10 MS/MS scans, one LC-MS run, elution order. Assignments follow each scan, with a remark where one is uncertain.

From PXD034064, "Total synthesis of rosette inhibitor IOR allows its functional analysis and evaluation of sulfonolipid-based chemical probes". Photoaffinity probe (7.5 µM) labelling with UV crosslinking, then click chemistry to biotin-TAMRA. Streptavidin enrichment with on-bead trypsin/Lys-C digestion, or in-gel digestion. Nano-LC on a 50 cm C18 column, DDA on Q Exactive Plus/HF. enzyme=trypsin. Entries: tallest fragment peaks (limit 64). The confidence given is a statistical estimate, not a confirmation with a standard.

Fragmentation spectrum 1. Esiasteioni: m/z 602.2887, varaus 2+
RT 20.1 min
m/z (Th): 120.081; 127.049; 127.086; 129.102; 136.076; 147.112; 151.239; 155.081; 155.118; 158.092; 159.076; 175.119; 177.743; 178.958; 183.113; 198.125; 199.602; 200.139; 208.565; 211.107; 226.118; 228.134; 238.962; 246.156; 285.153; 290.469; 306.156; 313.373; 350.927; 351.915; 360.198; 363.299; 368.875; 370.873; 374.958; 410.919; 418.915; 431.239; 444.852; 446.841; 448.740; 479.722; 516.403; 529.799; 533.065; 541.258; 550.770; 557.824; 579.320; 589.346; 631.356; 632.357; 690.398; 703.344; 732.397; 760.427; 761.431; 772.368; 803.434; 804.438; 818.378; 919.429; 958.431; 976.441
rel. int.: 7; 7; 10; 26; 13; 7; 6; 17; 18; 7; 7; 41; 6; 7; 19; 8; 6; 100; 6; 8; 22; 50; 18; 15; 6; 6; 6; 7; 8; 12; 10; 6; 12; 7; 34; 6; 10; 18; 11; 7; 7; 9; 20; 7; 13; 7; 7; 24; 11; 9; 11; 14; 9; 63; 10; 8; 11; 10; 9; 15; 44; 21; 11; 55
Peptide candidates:
#1 NLGTN(deam)GSQANAR, 0.99
Elemental formula: C46H78N18O20; Matched intensity: 46%; Bond coverage: 8 of 11
Fragment matches: 175.119 [y1+], 246.156 [y2+], 360.198 [y3+], 431.239 [y4+], 703.344 [y7+], 818.378 [y8+], 919.429 [y9+], 976.441 [y10+], 228.134 [b2+], 285.153 [b3+], 958.431 [b10+], 158.092 [y1-NH3+], 479.722 [y10-H2O++], 211.107 [b2-NH3+], 200.139 [a2+], 159.076 [int(GT)]

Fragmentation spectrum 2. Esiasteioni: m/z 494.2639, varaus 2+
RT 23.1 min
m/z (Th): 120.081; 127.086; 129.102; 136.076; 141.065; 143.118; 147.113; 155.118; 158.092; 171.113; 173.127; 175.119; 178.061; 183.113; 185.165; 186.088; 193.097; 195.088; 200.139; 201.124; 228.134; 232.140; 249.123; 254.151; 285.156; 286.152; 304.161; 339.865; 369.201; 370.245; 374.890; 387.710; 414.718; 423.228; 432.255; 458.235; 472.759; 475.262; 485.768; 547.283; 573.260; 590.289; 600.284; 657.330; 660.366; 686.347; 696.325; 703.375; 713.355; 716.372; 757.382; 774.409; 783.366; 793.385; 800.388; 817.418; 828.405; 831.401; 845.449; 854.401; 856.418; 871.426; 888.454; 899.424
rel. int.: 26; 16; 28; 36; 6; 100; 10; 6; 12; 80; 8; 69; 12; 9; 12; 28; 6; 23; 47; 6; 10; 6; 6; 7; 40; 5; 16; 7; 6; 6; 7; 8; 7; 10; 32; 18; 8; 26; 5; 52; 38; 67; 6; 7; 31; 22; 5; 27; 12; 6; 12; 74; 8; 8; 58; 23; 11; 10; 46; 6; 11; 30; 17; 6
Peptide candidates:
#1 VANIDK(carb)ER, 0.90
Elemental formula: C40H70N14O15; Matched intensity: 54%; Bond coverage: 7 of 7
Fragment matches: 175.119 [y1+], 304.161 [y2+], 475.262 [y3+], 590.289 [y4+], 703.375 [y5+], 817.418 [y6+], 888.454 [y7+], 171.113 [b2+], 285.156 [b3+], 158.092 [y1-NH3+], 286.152 [y2-H2O+], 458.235 [y3-NH3+], 573.260 [y4-NH3+], 686.347 [y5-NH3+], 800.388 [y6-NH3+], 871.426 [y7-NH3+], 143.118 [a2+], 186.088 [int(AN)], 200.139 [int(NI-CO)], 228.134 [int(NI)]

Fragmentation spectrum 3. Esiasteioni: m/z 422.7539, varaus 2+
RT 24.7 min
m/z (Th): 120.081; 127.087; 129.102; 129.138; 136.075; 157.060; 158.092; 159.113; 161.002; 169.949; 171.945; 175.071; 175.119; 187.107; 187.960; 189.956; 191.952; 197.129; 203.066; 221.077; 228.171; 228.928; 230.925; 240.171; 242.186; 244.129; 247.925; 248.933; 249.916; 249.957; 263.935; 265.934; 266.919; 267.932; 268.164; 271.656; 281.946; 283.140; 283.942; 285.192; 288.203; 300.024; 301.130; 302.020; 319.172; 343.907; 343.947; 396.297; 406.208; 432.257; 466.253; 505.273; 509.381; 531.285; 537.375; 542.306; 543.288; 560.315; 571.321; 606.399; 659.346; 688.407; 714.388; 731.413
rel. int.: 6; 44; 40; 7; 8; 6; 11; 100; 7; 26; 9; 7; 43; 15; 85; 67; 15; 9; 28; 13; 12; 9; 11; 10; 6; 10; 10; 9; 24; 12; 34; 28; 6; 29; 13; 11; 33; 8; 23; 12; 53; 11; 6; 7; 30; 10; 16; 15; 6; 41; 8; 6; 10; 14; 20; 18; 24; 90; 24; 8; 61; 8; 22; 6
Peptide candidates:
#1 LK(carb)QLGSR, 0.90
Elemental formula: C35H65N13O11; Matched intensity: 24%; Bond coverage: 5 of 6
Fragment matches: 175.119 [y1+], 319.172 [y3+], 432.257 [y4+], 560.315 [y5+], 731.413 [y6+], 285.192 [b2+], 158.092 [y1-NH3+], 542.306 [y5-H2O+], 543.288 [y5-NH3+], 271.656 [y5-H2O++], 714.388 [y6-NH3+], 268.164 [b2-NH3+]

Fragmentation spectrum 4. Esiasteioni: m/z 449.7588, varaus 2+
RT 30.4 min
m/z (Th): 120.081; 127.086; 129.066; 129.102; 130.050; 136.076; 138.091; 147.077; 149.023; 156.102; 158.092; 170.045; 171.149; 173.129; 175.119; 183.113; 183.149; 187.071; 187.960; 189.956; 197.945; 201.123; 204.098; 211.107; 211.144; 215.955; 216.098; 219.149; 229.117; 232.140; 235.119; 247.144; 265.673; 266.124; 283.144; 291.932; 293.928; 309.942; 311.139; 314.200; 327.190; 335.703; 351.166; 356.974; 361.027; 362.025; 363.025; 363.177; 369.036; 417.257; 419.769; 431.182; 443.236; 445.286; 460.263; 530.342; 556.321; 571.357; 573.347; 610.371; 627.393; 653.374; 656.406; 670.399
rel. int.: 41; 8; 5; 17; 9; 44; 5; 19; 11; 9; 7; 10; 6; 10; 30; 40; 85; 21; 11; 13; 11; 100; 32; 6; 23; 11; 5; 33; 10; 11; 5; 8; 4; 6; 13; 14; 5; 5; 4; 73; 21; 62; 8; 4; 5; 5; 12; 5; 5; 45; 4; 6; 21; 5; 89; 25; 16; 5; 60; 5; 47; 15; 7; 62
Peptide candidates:
#1 EVPLGK(carb)GR, 0.85
Elemental formula: C38H67N13O12; Matched intensity: 39%; Bond coverage: 5 of 7
Fragment matches: 175.119 [y1+], 232.140 [y2+], 460.263 [y4+], 573.347 [y5+], 670.399 [y6+], 335.703 [y6++], 229.117 [b2+], 158.092 [y1-NH3+], 443.236 [y4-NH3+], 556.321 [y5-NH3+], 653.374 [y6-NH3+], 327.190 [y6-NH3++], 211.107 [b2-H2O+], 201.123 [a2+]

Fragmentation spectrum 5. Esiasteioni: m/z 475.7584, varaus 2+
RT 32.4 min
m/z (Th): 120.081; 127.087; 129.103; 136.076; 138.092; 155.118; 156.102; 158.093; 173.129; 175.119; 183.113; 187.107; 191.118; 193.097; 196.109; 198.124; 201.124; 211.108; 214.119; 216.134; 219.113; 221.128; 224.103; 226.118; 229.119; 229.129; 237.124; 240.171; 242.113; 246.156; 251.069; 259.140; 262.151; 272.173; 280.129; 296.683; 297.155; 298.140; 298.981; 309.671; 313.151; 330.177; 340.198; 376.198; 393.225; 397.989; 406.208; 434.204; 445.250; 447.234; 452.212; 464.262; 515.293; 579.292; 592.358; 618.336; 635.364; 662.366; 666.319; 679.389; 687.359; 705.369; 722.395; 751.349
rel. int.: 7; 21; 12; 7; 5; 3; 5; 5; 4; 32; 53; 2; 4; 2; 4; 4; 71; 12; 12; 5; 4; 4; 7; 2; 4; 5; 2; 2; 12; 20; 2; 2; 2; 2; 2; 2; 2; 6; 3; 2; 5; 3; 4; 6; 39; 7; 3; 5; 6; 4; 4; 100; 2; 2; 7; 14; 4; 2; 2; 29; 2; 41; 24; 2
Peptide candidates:
#1 EVSK(carb)AFAR, 0.90
Elemental formula: C41H67N13O13; Matched intensity: 55%; Bond coverage: 6 of 7
Fragment matches: 175.119 [y1+], 246.156 [y2+], 393.225 [y3+], 464.262 [y4+], 635.364 [y5+], 722.395 [y6+], 229.119 [b2+], 158.093 [y1-NH3+], 229.129 [y2-NH3+], 376.198 [y3-NH3+], 447.234 [y4-NH3+], 618.336 [y5-NH3+], 309.671 [y5-NH3++], 211.108 [b2-H2O+], 298.140 [b3-H2O+], 201.124 [a2+], 187.107 [int(VS)], 191.118 [int(AF-CO)], 219.113 [int(AF)], 259.140 [int(SK(carb))], 330.177 [int(SK(carb)A)], 120.081 [F immonium]

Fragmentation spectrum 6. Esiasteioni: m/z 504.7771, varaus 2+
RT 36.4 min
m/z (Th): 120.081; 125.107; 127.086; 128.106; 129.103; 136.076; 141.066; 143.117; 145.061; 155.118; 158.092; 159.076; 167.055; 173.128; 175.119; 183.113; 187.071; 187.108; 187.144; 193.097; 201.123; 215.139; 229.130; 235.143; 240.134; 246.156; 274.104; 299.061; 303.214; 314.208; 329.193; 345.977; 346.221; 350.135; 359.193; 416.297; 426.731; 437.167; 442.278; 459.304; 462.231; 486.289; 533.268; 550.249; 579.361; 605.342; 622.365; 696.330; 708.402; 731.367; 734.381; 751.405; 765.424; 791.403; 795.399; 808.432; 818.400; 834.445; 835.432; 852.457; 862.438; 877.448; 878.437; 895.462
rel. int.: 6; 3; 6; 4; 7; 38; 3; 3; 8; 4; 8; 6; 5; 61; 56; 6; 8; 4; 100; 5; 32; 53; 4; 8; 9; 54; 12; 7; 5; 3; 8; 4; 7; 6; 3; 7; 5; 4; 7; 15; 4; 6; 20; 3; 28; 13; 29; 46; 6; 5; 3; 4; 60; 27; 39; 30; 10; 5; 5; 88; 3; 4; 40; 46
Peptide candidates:
#1 ISGEYLK(carb)R, 0.90
Elemental formula: C44H73N13O14; Matched intensity: 44%; Bond coverage: 7 of 7
Fragment matches: 175.119 [y1+], 346.221 [y2+], 459.304 [y3+], 622.365 [y4+], 751.405 [y5+], 808.432 [y6+], 895.462 [y7+], 201.123 [b2+], 550.249 [b5+], 834.445 [b7+], 158.092 [y1-NH3+], 329.193 [y2-NH3+], 442.278 [y3-NH3+], 605.342 [y4-NH3+], 734.381 [y5-NH3+], 791.403 [y6-NH3+], 877.448 [y7-H2O+], 878.437 [y7-NH3+], 183.113 [b2-H2O+], 240.134 [b3-H2O+], 173.128 [a2+], 145.061 [int(SG)], 159.076 [int(GE-CO)], 187.071 [int(GE)], 274.104 [int(SGE)], 350.135 [int(GEY)], 437.167 [int(SGEY)], 136.076 [Y immonium]

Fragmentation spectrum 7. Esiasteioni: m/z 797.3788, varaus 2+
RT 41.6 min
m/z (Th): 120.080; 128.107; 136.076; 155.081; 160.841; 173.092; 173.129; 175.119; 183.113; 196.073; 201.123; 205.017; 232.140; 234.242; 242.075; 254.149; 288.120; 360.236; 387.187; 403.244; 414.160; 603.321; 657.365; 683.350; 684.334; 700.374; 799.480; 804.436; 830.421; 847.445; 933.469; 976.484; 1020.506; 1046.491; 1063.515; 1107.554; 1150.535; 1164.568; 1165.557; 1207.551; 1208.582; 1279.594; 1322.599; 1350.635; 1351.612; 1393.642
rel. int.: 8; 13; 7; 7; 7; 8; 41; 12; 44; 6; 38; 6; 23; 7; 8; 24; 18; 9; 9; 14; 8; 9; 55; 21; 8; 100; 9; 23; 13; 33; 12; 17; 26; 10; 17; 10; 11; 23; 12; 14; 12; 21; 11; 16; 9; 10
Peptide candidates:
#1 VTADGSSEFPAEK(carb)GR, 0.90
Elemental formula: C66H104N20O26; Matched intensity: 60%; Bond coverage: 11 of 14
Fragment matches: 175.119 [y1+], 232.140 [y2+], 403.244 [y3+], 603.321 [y5+], 700.374 [y6+], 847.445 [y7+], 976.484 [y8+], 1063.515 [y9+], 1322.599 [y12+], 1393.642 [y13+], 201.123 [b2+], 387.187 [b4+], 683.350 [y6-NH3+], 830.421 [y7-NH3+], 1046.491 [y9-NH3+], 183.113 [b2-H2O+], 254.149 [b3-H2O+], 173.129 [a2+], 155.081 [int(TA-H2O)], 173.092 [int(TA)], 288.120 [int(TAD)], 120.080 [F immonium]

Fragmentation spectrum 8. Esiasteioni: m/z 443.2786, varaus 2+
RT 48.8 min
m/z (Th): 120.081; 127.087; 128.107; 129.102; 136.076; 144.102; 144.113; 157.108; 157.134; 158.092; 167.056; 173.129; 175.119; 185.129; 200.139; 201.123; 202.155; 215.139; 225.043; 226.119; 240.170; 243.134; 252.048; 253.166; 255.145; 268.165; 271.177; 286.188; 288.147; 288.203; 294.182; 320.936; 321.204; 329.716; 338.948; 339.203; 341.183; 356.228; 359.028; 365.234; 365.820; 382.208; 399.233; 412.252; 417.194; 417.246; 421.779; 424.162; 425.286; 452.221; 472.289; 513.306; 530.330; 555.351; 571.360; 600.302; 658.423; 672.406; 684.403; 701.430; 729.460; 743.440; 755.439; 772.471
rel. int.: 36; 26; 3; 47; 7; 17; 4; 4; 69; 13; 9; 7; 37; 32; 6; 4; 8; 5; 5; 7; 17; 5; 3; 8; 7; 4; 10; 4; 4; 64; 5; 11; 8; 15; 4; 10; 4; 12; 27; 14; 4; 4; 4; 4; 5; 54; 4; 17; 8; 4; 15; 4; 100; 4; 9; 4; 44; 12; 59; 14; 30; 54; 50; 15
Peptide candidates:
#1 LAK(carb)IELR, 0.45
#2 LAK(carb)LELR, 0.45
Leucine and isoleucine cannot be told apart here.
Fragment matches for the first candidate: 175.119 [y1+], 288.203 [y2+], 417.246 [y3+], 530.330 [y4+], 701.430 [y5+], 772.471 [y6+], 185.129 [b2+], 356.228 [b3+], 157.108 [y1-H2O+], 158.092 [y1-NH3+], 271.177 [y2-NH3+], 399.233 [y3-H2O+], 513.306 [y4-NH3+], 684.403 [y5-NH3+], 755.439 [y6-NH3+], 339.203 [b3-NH3+], 157.134 [a2+], 215.139 [int(IE-CO)], 243.134 [int(IE)]

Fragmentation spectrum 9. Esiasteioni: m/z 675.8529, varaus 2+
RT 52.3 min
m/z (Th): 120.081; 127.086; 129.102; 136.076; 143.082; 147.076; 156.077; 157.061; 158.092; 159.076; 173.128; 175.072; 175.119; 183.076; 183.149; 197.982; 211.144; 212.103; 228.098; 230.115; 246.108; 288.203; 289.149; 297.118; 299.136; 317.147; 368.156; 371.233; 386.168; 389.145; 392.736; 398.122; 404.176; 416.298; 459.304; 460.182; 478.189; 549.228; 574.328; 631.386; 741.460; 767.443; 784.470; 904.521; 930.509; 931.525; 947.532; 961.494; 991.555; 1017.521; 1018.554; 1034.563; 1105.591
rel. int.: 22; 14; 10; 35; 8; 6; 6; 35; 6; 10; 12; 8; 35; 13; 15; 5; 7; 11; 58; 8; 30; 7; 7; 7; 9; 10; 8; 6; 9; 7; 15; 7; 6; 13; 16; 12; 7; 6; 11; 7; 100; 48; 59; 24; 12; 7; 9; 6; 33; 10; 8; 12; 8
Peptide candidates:
#1 SSAASYPIDK(carb)IR, 0.90
Elemental formula: C58H95N17O20; Matched intensity: 61%; Bond coverage: 9 of 11
Fragment matches: 175.119 [y1+], 288.203 [y2+], 459.304 [y3+], 574.328 [y4+], 784.470 [y6+], 392.736 [y6++], 947.532 [y7+], 1034.563 [y8+], 1105.591 [y9+], 175.072 [b2+], 246.108 [b3+], 317.147 [b4+], 404.176 [b5+], 158.092 [y1-NH3+], 767.443 [y6-NH3+], 930.509 [y7-NH3+], 1017.521 [y8-NH3+], 157.061 [b2-H2O+], 228.098 [b3-H2O+], 299.136 [b4-H2O+], 386.168 [b5-H2O+], 549.228 [b6-H2O+], 147.076 [a2+], 289.149 [a4+], 143.082 [int(AA)], 159.076 [int(SA)], 183.149 [int(PI-CO)], 211.144 [int(PI)], 212.103 [int(SAA-H2O)], 230.115 [int(SAA)], 136.076 [Y immonium]

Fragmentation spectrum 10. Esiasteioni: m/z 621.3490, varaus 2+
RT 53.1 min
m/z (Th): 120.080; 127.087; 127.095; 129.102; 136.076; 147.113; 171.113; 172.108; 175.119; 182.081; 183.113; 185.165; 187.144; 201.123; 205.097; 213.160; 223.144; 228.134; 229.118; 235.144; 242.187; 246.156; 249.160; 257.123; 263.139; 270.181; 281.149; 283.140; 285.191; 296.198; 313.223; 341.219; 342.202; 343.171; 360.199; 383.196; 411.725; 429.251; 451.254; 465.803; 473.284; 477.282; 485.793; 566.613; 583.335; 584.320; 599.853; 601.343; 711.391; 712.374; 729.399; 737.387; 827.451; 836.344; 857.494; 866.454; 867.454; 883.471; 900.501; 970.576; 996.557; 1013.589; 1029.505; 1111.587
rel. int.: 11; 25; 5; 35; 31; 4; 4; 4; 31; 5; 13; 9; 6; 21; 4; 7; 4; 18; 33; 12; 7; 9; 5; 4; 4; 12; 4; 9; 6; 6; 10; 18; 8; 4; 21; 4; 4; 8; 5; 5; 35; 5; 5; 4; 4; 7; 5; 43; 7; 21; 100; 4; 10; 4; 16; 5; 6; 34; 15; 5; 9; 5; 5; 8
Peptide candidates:
#1 LDIK(carb)QQLNAR, 0.90
Elemental formula: C52H92N18O17; Matched intensity: 55%; Bond coverage: 8 of 9
Fragment matches: 175.119 [y1+], 246.156 [y2+], 360.199 [y3+], 473.284 [y4+], 601.343 [y5+], 729.399 [y6+], 900.501 [y7+], 1013.589 [y8+], 229.118 [b2+], 342.202 [b3+], 996.557 [b8+], 343.171 [y3-NH3+], 584.320 [y5-NH3+], 712.374 [y6-NH3+], 883.471 [y7-NH3+], 1111.587 [y9-NH3+], 201.123 [a2+], 228.134 [int(LN)], 257.123 [int(QQ)], 285.191 [int(IK(carb))]